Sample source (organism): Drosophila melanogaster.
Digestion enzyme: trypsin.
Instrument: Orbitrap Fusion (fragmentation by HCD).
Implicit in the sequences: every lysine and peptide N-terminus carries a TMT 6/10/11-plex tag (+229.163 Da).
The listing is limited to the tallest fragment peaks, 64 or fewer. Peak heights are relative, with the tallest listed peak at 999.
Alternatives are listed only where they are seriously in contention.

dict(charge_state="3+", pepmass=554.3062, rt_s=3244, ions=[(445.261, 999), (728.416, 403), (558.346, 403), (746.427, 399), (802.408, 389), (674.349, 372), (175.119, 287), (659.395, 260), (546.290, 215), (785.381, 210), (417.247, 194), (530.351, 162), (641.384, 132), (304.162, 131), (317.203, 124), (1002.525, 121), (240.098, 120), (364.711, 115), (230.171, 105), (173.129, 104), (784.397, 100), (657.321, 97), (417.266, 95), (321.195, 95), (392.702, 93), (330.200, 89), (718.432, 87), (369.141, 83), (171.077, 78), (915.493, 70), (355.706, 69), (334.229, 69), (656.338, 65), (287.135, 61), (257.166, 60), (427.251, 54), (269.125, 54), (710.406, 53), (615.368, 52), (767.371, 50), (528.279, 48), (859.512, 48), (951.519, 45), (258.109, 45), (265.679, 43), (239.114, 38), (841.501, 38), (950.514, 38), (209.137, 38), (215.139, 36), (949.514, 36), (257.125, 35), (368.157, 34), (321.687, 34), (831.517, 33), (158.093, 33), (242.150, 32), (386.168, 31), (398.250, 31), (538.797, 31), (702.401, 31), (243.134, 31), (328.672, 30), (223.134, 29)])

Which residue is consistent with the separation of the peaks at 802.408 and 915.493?
They sit 113.085 apart, and that matches leucine or isoleucine (L/I) (residue mass 113.084).

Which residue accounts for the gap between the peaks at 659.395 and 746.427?
Here the gap is 87.032, a match for serine (S) with its residue mass of 87.032.

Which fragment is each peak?
y1-NH3: 158.093
y1: 175.119
internal IT: 215.139
intact tag: 230.171
internal QE-H2O: 240.098
internal QI: 242.150
internal EI: 243.134
internal QQ: 257.125
internal QE: 258.109
y2-NH3: 287.135
y2: 304.162
b1: 317.203
y5-H2O^2: 328.672
internal QQE-H2O: 368.157
internal QQE: 386.168
y6-H2O^2: 392.702
y3: 417.247
a2: 417.266
b2-H2O: 427.251
b2: 445.261
y4-H2O: 528.279
a3: 530.351
y4: 546.290
b3: 558.346
b4-H2O: 641.384
y5-H2O: 656.338
y5-NH3: 657.321
b4: 659.395
y5: 674.349
a5: 718.432
b5-H2O: 728.416
b5: 746.427
y6-H2O: 784.397
y6-NH3: 785.381
y6: 802.408
a6: 831.517
b6-H2O: 841.501
b6: 859.512
y7: 915.493
y8: 1002.525

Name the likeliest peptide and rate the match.
SQITSIQQEIER, probability 0.99

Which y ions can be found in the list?
y1, y2, y3, y4, y5, y6, y7 and y8.

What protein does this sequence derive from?
NHP2-like protein 1 homolog (hoip, Q9U3Z7), residues 113 to 124.

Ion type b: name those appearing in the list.
b1, b2, b3, b4, b5 and b6.